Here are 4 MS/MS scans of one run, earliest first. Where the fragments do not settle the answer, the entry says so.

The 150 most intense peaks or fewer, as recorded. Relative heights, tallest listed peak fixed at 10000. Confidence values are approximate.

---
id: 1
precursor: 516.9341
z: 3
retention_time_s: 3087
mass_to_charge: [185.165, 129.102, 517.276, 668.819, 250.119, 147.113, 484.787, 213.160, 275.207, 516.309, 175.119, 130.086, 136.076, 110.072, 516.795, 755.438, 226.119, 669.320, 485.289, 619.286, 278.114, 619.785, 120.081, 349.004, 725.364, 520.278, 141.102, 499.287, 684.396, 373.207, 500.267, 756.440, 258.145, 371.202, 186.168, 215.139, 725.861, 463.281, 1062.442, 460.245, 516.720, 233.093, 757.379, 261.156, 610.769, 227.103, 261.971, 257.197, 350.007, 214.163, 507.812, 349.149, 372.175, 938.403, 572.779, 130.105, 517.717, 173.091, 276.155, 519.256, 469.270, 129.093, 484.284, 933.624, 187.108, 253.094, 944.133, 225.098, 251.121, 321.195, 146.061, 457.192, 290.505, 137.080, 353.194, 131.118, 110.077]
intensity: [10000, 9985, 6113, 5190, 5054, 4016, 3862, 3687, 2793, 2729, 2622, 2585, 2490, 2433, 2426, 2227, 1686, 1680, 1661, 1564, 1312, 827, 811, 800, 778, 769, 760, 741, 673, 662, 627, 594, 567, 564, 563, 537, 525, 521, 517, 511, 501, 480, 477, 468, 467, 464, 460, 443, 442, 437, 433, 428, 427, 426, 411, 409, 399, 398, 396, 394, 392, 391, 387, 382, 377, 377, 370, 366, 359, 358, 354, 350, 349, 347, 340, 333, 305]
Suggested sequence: VLVGNKC(+57.02)DC(+57.02)LDKK
How sure: probable
Lower-ranked matches: none in contention
Formula: C64H113N19O21S2; Theoretical neutral mass: 1547.7800 Da; Precursor neutral mass: 1547.780 Da
Peak assignments: [(185.165, "a2"), (129.102, "y1-H2O"), (668.819, "y11++"), (147.113, "y1"), (213.160, "b2"), (275.207, "y2"), (130.086, "y1-NH3"), (669.320, "y11++ isotope"), (619.286, "y10++"), (619.785, "y10++ isotope"), (725.364, "y12++"), (373.207, "y3-NH3"), (186.168, "a2 isotope"), (725.861, "y12++ isotope"), (610.769, "y10-NH3++"), (257.197, "y2-H2O"), (214.163, "b2 isotope"), (938.403, "y7"), (130.105, "y1-H2O isotope"), (187.108, "y3-NH3++")]

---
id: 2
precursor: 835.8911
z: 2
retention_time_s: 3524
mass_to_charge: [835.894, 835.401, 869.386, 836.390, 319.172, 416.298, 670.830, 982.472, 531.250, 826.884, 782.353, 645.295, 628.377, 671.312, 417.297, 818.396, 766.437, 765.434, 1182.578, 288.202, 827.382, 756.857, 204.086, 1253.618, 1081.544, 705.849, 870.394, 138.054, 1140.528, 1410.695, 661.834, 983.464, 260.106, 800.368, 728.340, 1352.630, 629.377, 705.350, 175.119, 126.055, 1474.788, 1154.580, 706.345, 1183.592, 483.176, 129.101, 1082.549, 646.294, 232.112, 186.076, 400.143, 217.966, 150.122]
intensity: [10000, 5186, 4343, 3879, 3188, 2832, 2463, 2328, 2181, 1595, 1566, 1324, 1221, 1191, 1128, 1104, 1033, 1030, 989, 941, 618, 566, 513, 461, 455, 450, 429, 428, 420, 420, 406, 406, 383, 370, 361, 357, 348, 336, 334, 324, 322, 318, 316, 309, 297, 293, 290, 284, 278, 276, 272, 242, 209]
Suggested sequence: unidentified
Precursor neutral mass: 1669.768 Da

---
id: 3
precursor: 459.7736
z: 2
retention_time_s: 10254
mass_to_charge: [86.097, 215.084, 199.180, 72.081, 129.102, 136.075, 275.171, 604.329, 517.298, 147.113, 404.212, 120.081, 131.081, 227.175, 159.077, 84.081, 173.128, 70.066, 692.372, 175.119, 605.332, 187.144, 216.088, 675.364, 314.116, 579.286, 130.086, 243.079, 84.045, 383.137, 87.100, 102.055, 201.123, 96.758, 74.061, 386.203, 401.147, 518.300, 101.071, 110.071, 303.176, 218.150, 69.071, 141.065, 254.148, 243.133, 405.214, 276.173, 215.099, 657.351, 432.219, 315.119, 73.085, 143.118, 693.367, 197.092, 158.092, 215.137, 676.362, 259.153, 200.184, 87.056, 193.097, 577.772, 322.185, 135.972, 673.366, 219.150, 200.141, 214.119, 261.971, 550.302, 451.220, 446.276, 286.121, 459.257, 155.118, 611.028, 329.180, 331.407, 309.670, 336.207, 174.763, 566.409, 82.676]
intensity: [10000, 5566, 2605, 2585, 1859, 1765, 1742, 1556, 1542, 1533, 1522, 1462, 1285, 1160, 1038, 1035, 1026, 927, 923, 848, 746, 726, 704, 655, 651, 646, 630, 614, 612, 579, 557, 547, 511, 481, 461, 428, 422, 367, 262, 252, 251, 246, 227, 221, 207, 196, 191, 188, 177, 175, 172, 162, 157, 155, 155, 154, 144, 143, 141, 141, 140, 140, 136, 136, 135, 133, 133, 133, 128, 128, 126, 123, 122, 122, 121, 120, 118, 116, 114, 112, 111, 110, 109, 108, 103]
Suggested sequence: ILLFEQR
How sure: likely
Lower-ranked matches: none in contention
Precursor neutral mass: 917.533 Da
Peak assignments: [(86.097, "imm L/I"), (199.180, "a2"), (120.081, "imm F"), (227.175, "b2"), (692.372, "y5"), (175.119, "y1"), (579.286, "y4"), (84.045, "imm E-H2O"), (87.100, "imm L/I isotope"), (102.055, "imm E"), (101.071, "imm Q"), (303.176, "y2"), (432.219, "y3"), (158.092, "y1-NH3"), (200.184, "a2 isotope")]

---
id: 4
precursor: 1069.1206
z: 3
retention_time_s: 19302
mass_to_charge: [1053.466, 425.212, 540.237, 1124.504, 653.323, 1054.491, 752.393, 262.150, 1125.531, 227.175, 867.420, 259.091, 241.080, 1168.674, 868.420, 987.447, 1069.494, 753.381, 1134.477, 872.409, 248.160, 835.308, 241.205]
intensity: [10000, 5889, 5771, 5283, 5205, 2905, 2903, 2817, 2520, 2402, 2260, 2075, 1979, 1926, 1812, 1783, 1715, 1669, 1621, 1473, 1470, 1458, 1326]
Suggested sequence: no confident match
Precursor neutral mass: 3204.340 Da

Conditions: The biological material was derived from Trichoplax sp. H2. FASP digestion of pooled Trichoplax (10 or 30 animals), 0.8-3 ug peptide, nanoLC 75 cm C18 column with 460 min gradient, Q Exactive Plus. Experimental condition: material: whole animals. Protein digestion was performed with trypsin. Fragmentation was carried out by HCD.